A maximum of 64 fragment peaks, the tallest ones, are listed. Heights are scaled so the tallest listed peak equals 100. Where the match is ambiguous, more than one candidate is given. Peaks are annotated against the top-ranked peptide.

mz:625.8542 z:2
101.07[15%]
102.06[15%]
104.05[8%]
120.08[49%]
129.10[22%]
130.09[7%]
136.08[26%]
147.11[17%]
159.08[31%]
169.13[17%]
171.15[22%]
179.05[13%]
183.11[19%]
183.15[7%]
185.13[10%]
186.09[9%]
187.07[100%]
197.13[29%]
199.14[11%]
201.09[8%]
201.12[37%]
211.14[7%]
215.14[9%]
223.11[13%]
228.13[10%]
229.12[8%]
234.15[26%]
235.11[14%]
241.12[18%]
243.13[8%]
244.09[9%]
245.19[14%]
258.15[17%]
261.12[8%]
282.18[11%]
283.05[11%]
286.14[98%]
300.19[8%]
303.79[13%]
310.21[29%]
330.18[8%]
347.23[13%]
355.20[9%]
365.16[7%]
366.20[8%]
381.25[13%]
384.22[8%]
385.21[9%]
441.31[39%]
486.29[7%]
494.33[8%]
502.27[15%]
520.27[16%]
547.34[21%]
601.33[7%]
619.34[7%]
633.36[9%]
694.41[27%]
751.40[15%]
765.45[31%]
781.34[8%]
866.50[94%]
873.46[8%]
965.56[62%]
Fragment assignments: 120.08 -> Imm-F, 129.10 -> y1-H2O, 130.09 -> y1-NH3, 147.11 -> y1, 159.08 -> a2, 171.15 -> int. VV-CO, 183.11 -> int. VT-H2O, 187.07 -> b2, 199.14 -> int. VV, 201.12 -> int. VT, 234.15 -> y2, 235.11 -> int. FS, 258.15 -> a3, 282.18 -> int. VVT-H2O, 286.14 -> b3, 300.19 -> int. VVT, 347.23 -> y3, 385.21 -> b4, 547.34 -> y5, 694.41 -> y6, 765.45 -> y7, 866.50 -> y8, 965.56 -> y9
Possible sequences:
* DAVVTAFSLISK [0.99]
Modified residues: none
Molecular formula: C57H95N13O18
Theoretical neutral mass: 1249.6918 Da
Mass error: +1.6 ppm
Backbone bonds with an ion: 9 of 11
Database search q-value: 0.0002
Neutral mass: 1249.694 Da

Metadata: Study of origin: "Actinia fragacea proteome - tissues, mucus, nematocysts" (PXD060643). The sample was sourced from Actinia fragacea. Sample conditions: extract: SDT buffer protein extract, trypsin digest. The protease here was trypsin. How were the spectra acquired? On Q Exactive HF, using HCD.